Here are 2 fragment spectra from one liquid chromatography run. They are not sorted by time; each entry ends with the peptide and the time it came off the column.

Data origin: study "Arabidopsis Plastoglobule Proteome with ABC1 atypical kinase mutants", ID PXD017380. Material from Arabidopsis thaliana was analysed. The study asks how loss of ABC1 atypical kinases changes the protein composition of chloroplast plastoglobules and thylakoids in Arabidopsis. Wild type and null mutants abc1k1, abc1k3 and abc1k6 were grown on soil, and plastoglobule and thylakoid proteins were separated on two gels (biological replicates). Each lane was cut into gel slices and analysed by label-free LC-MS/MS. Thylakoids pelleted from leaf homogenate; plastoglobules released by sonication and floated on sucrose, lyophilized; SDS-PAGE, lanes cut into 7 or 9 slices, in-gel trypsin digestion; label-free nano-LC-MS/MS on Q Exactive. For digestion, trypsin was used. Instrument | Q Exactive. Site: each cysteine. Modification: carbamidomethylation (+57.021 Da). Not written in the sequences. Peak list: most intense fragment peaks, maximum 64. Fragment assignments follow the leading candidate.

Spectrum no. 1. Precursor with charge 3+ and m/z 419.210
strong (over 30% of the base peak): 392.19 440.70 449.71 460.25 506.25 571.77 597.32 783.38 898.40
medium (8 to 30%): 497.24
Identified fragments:
| m/z | ion |
|---|---|
| 460.25 | y_4 |
| 597.32 | y_5 +H |
| 783.38 | y_7 +GE |
| 392.19 | y_7++ |
| 898.40 | y_8 +D |
| 449.71 | y_8++ |
| 506.25 | y_9++ +L |
| 571.77 | y_10++ +M |
| 440.70 | y_8-H2O++ |
| 497.24 | y_9-H2O++ |
Interpretation: IMLDGEHGIDR, 99%
tR = 27.4 min

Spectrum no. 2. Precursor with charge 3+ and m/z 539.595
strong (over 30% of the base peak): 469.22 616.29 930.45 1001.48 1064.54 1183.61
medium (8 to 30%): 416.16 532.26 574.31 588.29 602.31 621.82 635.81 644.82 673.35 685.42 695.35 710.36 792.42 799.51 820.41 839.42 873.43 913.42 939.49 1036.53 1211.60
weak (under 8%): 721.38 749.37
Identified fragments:
| m/z | ion |
|---|---|
| 710.36 | y_5 |
| 873.43 | y_6 +Y |
| 930.45 | y_7 +G |
| 1001.48 | y_8 +A |
| 469.22 | b_4 |
| 616.29 | b_5 +F |
| 532.26 | b_9++ |
| 644.82 | b_11++ +PQ |
| 913.42 | y_7-NH3 |
| 635.81 | b_11-H2O++ |
| 588.29 | a_5 |
Interpretation: HSPFFAGYRPQFY, 99%
tR = 35.4 min